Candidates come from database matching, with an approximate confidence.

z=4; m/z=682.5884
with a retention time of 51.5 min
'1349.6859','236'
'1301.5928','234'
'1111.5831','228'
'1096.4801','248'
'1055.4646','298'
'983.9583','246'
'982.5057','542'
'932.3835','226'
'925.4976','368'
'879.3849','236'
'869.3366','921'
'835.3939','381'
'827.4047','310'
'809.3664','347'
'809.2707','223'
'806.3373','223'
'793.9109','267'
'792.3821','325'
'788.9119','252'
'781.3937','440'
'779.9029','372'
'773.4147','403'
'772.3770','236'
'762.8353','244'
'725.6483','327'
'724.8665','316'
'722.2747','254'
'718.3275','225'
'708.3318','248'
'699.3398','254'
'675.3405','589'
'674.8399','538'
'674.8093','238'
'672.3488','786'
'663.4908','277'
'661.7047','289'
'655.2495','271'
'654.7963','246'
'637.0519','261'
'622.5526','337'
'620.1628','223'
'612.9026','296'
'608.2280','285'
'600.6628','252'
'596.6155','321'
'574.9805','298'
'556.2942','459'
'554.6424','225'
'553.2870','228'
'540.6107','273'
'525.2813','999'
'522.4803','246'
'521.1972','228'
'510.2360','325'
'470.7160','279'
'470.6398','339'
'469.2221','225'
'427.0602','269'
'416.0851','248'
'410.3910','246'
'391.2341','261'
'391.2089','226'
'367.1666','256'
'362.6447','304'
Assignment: ALPM[Oxidation]FESNFVQVTHQGGPVFVNHR (low)
Peak labels: 525.2813 (y4), 672.3488 (y5 +F), 925.4976 (y8 +GPV), 982.5057 (y9 +G), 674.8399 (y12(2+) +THQ), 809.3664 (b14(2+)), 675.3405 (y12(2+) M+1)

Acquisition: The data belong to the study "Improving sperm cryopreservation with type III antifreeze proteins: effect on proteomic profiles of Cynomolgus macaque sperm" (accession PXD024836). Conditions of this sample: organism: Macaca fascicularis; material: sperm. The peptides come from proteins digested with trypsin. Instrument | timsTOF Pro.